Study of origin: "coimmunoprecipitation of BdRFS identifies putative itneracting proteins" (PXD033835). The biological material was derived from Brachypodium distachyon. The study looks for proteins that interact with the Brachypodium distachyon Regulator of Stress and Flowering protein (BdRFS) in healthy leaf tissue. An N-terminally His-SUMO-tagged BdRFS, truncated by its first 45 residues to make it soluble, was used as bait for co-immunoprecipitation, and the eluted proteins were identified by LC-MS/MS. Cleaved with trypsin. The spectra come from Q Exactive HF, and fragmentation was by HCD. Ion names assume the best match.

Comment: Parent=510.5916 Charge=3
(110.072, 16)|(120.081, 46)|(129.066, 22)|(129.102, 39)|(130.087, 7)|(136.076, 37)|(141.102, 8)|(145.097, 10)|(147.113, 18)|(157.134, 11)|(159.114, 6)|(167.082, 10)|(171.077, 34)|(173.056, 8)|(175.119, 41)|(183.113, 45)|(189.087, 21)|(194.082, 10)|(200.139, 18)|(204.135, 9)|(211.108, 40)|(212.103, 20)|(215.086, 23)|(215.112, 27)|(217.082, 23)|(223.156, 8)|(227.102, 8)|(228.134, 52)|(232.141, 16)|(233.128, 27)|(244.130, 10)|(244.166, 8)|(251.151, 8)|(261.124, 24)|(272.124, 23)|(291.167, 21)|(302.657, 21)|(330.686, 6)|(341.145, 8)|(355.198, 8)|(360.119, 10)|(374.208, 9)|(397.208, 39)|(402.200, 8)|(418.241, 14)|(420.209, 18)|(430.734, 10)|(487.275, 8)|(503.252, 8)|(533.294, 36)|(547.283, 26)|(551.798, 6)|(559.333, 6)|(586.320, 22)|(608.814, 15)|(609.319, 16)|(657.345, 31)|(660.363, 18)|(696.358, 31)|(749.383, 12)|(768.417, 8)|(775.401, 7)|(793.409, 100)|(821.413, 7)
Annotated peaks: y1 at 175.119; y4 at 559.333; y7^2+ at 430.734; y8^2+ at 487.275; y9^2+ at 551.798; y10^2+ at 608.814; y11^2+ at 657.345; b2 at 217.082; a2 at 189.087; y10^2+ M+1 at 609.319
Call: TDPNELTAEEVRR, probable
Calculated monoisotopic mass: 1528.7481 Da
Share of listed intensity explained: 14%
Cleavages seen: 7 of 12
From protein: Formate--tetrahydrofolate ligase (LOC100821958, I1IQK7)
Protein's organism: Brachypodium distachyon